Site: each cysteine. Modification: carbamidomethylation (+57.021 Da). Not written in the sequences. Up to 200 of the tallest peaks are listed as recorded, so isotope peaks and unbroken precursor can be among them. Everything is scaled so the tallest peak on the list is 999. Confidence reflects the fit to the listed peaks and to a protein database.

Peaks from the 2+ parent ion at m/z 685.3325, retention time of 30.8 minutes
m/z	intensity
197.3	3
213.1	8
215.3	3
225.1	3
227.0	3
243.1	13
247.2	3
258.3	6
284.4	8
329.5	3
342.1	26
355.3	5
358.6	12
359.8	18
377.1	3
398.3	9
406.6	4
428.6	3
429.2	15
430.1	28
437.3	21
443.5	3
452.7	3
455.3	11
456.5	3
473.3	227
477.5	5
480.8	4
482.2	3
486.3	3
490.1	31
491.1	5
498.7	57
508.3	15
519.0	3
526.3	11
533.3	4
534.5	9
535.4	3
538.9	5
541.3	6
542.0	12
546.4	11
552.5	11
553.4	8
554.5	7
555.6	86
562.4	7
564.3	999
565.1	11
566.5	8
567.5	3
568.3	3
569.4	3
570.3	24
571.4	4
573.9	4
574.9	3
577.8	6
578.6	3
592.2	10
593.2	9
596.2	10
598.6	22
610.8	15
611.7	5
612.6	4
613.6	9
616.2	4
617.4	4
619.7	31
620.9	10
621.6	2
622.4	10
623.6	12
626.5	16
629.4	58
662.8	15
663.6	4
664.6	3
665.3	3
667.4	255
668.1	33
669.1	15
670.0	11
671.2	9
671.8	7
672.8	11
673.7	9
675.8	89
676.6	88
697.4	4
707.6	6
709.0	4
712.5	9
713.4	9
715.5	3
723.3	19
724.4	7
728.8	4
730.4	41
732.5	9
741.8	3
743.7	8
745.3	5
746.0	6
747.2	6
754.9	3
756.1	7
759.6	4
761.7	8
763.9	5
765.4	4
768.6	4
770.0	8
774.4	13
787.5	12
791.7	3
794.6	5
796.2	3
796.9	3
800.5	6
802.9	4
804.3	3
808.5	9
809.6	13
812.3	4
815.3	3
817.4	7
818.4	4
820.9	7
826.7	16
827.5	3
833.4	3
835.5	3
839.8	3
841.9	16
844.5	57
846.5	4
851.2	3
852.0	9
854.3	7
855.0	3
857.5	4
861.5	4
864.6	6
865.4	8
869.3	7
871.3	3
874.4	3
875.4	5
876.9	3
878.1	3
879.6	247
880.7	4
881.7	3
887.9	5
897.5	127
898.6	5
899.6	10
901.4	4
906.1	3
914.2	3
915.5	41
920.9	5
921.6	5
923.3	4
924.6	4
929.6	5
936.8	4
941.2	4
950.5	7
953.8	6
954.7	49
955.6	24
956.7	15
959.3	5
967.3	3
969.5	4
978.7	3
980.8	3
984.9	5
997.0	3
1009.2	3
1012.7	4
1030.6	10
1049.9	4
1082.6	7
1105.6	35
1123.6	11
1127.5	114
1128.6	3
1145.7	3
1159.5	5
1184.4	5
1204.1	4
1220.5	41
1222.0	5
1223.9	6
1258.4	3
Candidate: ELPDANTRPEDL
ID confidence: 99%
Mods: none
Calculated monoisotopic mass: 1368.6521 Da
Precursor mass error: -1.2 ppm
Share of listed intensity explained: 54%
Neutral mass: 1368.650 Da
Matched peaks: b4-H2O (437.3); y4 (473.3); y10-H2O^2 (555.6); y10^2 (564.3); y5 (629.4); y6 (730.4); y7 (844.5); b8-H2O (879.6); b8-H2O iso1 (880.7); b8 (897.5); b8 iso1 (898.6); y8 (915.5); b10-H2O (1105.6); y10 (1127.5); y10 iso1 (1128.6); b11-H2O (1220.5)

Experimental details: Sample origin: Arabidopsis thaliana. For digestion, trypsin was used. Fragmentation by CID; spectra measured on LTQ Orbitrap. Low-resolution MS/MS; allow 0.5 m/z on fragment masses.